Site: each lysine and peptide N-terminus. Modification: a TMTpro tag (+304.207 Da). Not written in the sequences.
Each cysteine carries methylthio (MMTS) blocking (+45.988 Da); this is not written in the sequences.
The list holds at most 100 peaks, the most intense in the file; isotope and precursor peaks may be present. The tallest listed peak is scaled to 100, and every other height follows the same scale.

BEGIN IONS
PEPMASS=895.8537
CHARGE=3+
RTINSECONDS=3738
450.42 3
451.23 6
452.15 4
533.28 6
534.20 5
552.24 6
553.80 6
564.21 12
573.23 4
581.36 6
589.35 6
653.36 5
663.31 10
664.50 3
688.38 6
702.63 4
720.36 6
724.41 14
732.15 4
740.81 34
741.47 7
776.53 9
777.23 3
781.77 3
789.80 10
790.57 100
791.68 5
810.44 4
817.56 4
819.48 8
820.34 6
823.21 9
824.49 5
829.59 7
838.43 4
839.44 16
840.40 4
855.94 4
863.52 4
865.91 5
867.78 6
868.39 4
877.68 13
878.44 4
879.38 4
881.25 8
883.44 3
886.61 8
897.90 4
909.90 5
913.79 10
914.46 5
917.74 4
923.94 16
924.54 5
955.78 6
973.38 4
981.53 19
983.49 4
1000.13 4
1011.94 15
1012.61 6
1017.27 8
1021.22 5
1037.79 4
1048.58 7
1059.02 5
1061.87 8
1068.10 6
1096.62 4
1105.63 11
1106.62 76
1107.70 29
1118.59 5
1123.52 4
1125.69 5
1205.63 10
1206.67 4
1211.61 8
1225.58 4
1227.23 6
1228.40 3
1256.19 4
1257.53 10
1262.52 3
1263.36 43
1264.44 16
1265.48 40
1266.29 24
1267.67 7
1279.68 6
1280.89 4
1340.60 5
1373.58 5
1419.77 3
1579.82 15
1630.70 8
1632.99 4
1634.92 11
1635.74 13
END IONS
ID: MQVGGDGVKVPGIDATTK
Estimated confidence: 99%
Formula: C99[13C]21H204N24[15N]6O35S | Explained intensity: 44% | Backbone bonds with an ion: 12 of 17 | Order not fixed by the main ion series: G5-V8, P11-I13
Matched peaks: 790.57 [b10(2+)], 1106.62 [y8], 740.81 [b9(2+)], 1107.70 [y8 isotope], 981.53 [b14(2+)], 839.44 [y5], 923.94 [b13(2+)], 1579.82 [b10], 1011.94 [y15(2+)], 724.41 [y4], 564.21 [b2], 1205.63 [y9], 663.31 [b3], 819.48 [y10(2+)], 1048.58 [b8], 552.24 [y2], 451.23 [y1], 720.36 [b4], 1125.69 [y17(2+)], 653.36 [y3], 840.40 [y5 isotope], 1206.67 [y9 isotope], 983.49 [y14(2+)], 664.50 [b3 isotope]

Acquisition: Species of origin: Homo sapiens. Sample details: strain: neuroblastoma cell line expressing inducible ALK-BirA*; material: cells; extract: streptavidin pull-down of biotinylated proteins. The enzyme used for digestion was trypsin. The spectra come from Orbitrap Fusion Lumos, and fragmentation was by CID. Fragment tolerance: 0.5 m/z.